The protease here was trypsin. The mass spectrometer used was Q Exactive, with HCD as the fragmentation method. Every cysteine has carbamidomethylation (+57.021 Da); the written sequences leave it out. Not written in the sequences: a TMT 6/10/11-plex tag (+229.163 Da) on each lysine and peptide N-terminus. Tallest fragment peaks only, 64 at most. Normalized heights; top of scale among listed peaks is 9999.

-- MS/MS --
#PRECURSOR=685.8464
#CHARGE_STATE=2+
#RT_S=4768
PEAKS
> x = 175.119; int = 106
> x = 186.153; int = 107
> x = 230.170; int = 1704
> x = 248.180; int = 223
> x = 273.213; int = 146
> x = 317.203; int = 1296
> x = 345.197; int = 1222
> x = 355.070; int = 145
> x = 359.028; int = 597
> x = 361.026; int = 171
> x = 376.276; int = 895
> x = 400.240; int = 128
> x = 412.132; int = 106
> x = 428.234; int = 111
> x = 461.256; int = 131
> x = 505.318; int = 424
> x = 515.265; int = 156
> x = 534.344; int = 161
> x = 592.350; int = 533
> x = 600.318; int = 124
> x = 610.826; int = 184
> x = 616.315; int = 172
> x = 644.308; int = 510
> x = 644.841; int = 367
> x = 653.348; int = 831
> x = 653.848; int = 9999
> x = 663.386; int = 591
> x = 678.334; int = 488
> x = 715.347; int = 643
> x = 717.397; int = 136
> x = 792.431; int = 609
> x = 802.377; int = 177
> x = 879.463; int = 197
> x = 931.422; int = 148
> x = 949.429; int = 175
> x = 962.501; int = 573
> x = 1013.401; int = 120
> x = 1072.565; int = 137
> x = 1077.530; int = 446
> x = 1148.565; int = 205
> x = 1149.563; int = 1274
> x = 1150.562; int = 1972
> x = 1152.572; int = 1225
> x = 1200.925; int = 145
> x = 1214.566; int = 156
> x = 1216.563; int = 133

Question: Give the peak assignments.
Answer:
376.276  y1
505.318  y2
592.350  y3
663.386  y4
792.431  y5
879.463  y6
345.197  b1
962.501  y7-CH4SO
428.234  b2-CH4SO
515.265  b3-CH4SO
644.308  b4-CH4SO
715.347  b5-CH4SO
802.377  b6-CH4SO
931.422  b7-CH4SO
317.203  a1
653.848  p-CH4SO++
230.170  intact tag

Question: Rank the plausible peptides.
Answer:
* DM(+15.99)SEASEK (very high, 99%)

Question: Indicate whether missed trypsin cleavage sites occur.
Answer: None were missed.